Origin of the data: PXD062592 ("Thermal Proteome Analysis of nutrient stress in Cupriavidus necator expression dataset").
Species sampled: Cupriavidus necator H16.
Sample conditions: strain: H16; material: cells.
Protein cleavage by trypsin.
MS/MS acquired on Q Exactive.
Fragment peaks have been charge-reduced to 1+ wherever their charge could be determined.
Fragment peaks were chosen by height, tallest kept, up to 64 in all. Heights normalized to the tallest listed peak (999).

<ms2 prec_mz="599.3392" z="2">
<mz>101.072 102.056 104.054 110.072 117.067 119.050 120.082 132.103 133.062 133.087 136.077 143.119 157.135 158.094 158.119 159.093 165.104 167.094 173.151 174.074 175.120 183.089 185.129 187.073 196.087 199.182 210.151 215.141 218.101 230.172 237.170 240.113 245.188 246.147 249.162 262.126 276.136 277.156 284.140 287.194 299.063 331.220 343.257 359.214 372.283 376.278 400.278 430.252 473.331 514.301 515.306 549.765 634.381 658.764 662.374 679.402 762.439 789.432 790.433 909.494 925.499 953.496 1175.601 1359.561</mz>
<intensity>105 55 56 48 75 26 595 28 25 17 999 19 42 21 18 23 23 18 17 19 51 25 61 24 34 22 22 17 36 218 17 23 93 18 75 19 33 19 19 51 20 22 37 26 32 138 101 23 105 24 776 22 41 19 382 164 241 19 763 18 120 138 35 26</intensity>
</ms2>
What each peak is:
101.072 → Imm-Q
120.082 → Imm-F
132.103 → y1
136.077 → Imm-Y
230.172 → whole tag
245.188 → y2
249.162 → int YL-28
276.136 → int FQ
277.156 → int YL
287.194 → b1
372.283 → a2
400.278 → b2
515.306 → b3
634.381 → a4
662.374 → b4
762.439 → a5
790.433 → b5
925.499 → a6
953.496 → b6
Peptide: (tmt)-GIDFQYLL 99%
Elemental formula: C55[13C]4H89N10[15N]O15; Mass error: -0.5 ppm; Share of listed intensity explained: 75%; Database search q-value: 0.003; From protein: Phosphoribulokinase, plasmid (cfxP, P19924); Specificity: one end was not made by the enzyme